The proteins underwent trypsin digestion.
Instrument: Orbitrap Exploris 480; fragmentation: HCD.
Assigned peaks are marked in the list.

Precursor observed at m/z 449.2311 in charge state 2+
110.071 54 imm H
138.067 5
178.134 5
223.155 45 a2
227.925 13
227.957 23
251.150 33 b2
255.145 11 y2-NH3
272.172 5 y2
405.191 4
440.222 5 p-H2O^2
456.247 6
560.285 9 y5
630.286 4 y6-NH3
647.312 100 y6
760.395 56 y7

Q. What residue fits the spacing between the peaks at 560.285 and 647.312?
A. The distance between the peaks is 87.027, which fits the residue mass of serine (S), 87.032.

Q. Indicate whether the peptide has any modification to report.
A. No modification to report.

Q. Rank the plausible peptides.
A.
- HLSSNSPR (confidence 0.99)

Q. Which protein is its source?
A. Junction plakoglobin (Jup, A0AAX6PVG6, Heterocephalus glaber), residues 360 to 367; it is shared, with other genes numbering 1.